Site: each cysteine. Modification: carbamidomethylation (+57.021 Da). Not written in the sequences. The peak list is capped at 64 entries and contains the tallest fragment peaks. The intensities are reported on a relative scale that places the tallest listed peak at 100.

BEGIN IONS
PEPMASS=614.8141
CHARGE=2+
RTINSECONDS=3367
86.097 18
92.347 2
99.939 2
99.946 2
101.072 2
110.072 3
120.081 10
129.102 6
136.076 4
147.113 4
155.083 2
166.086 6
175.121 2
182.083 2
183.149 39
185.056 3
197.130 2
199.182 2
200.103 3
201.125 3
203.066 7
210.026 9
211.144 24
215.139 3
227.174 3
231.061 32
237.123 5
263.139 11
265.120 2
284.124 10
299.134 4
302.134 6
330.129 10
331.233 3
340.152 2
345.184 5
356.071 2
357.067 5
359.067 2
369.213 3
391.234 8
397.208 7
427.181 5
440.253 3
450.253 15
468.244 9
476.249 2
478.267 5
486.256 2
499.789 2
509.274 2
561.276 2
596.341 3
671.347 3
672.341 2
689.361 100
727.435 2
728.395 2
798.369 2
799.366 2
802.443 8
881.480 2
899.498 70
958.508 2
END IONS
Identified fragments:
147.11	y1 +K
391.23	y3 +PF
478.27	y4 +S
689.36	y6 +PN
345.18	y6 2+
802.44	y7 +I
899.50	y8 +P
450.25	y8 2+
499.79	y9 2+ +V
231.06	b2 +DD
330.13	b3 +V
427.18	b4 +P
129.10	y1-H2O
671.35	y6-H2O
672.34	y6-NH3
881.48	y8-H2O
203.07	a2
302.13	a3
183.15	internal PI-CO
197.13	internal VP
211.14	internal PI
299.13	internal PNS
509.27	internal PIPNS
86.10	imm L/I
120.08	imm F
Possible identities:
- DDVPIPNSPFK (confidence 99%)
Modified residues: none | Elemental formula: C56H85N13O18 | Calculated monoisotopic mass: 1227.6136 Da | Precursor mass error: +0.1 ppm | Intensity explained: 74% | Bonds covered: 7 of 10 | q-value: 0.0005 | Protein: Filamin-B (FLNB, O75369) | Residues: 1309-1319 | Precursor neutral mass: 1227.614 Da | Cleavage: one end was not made by the enzyme

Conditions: Origin (species): Homo sapiens. The sample: material: nasal mucosa tissue; clinical group: chronic rhinosinusitis. The proteins were cleaved with trypsin. Setup: Q Exactive HF, HCD.